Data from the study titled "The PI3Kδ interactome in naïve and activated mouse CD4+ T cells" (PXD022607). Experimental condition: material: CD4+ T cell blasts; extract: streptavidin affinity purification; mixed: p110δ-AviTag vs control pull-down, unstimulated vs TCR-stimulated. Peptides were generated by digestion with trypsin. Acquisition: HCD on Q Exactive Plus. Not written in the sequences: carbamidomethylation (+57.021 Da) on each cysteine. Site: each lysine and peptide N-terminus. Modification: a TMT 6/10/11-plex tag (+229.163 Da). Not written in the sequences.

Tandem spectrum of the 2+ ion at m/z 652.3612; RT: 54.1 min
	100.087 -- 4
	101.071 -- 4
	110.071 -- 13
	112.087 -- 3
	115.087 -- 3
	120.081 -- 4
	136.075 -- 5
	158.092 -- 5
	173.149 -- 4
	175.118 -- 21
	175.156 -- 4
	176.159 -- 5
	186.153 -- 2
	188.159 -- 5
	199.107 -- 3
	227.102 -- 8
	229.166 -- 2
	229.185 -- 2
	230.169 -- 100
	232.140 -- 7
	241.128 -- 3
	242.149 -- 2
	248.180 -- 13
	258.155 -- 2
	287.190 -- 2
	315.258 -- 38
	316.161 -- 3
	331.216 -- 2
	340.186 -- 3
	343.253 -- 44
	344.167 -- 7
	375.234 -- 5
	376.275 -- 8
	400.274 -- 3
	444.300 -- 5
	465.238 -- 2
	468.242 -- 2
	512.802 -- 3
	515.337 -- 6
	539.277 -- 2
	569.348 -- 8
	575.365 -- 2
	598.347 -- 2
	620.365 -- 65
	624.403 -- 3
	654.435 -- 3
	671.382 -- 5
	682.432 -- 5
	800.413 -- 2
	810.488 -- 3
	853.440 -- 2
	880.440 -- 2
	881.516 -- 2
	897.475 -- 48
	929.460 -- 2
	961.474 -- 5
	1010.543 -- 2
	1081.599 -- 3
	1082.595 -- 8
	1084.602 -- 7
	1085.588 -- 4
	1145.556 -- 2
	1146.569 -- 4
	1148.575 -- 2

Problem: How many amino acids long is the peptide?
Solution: Its length is 9 residues.

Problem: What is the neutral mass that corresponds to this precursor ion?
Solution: The neutral mass is 1302.708 Da, from (m/z − 1.00728) × 2.

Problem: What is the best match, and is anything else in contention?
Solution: IPEIQATM(ox)R, probability 99%

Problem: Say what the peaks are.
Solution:
101.071 imm. Q
112.087 imm. R-17
158.092 y1-17
175.118 y1
230.169 whole tag
258.155 y2-64
315.258 a1
340.186 PEI internal
343.253 b1
468.242 PEIQ internal
539.277 PEIQA internal
569.348 b3
620.365 precursor-64^2+
654.435 a4
671.382 y6-64
682.432 b4
810.488 b5
897.475 y8-64
961.474 y8

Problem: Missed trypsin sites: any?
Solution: Missed cleavages: none.

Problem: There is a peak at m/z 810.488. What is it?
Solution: The ion b5 accounts for m/z 810.488: the first 5 residues (IPEIQ), charge 1+.

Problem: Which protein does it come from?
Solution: Charged multivesicular body protein 3 (Chmp3, Q9CQ10), residues 120 to 128.

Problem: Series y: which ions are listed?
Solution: y1 and y8.